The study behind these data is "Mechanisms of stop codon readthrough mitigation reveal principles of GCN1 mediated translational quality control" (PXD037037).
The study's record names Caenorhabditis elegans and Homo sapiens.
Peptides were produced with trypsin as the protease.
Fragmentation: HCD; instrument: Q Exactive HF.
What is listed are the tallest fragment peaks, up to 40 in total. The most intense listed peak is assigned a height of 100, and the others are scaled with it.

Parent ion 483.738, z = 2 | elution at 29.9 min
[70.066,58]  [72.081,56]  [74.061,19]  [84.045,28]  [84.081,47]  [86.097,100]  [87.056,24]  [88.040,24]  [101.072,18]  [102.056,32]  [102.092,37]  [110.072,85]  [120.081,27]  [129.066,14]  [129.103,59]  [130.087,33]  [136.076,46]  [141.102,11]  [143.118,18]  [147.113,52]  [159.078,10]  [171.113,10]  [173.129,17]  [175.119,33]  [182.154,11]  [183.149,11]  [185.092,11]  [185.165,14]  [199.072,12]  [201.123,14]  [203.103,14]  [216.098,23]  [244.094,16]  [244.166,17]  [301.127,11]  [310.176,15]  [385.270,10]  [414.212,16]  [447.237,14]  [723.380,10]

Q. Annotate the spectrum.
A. 147.113 [y1 +K]; 310.176 [y2 +Y]; 447.237 [y3 +H]; 723.380 [y5 +YI]; 244.094 [b2 +NE]; 129.103 [y1-H2O]; 130.087 [y1-NH3]; 87.056 [a1]; 216.098 [a2]; 414.212 [int YIH]; 84.045 [immonium E-H2O]; 84.081 [immonium K-NH3]; 86.097 [immonium L/I]; 102.056 [immonium E]; 110.072 [immonium H]; 136.076 [immonium Y]

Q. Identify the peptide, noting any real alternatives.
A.
#1 NEYIHYK (highly likely)